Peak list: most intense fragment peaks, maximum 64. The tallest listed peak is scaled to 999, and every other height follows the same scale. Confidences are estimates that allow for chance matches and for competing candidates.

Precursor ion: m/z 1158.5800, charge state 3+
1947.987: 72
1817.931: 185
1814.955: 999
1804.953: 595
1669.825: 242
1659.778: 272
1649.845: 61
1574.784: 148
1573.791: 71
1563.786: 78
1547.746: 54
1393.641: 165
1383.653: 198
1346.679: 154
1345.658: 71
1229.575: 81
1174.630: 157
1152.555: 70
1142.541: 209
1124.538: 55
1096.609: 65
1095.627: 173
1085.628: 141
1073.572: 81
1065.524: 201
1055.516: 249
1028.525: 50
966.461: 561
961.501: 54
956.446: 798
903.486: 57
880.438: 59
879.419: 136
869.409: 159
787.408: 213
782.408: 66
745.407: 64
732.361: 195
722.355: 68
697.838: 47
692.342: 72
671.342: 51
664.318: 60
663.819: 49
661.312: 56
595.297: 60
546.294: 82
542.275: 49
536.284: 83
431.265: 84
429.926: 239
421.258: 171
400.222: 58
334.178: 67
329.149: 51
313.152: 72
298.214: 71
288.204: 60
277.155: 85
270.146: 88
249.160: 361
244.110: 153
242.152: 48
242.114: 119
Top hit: [+43.0058]-LSNSTARNVTWKLGSRLYGPSSVSFADDFVR (90%)
Elemental formula: C153H237N45O48; Mass error: -8.8 ppm; Matched intensity: 39%; Protein's organism: Homo sapiens; Measured neutral mass: 3472.718 Da; Order not shown by the fragments: L1-R16, L17-Y18, A26-D27, F29-R31
Ions assigned: internal GPS 242.11, internal LYG 334.18, y3 421.26, y4 536.28, y12²⁺ 663.82, y12²⁺ 13C 664.32, y13²⁺ 692.34, y6 722.36, y7 869.41, y8 956.45, y19-NH3²⁺ 1028.53, y9 1055.52, y10-H2O 1124.54, y10 1142.54, y11 1229.58, y13 1383.65, y15 1659.78, b16 1814.96

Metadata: Organism: Homo sapiens. The sample: material: eutopic endometrial stromal cells; method: SILAC spike-in standard, Q Exactive LC-MS/MS. The technique used to fragment the peptides was HCD.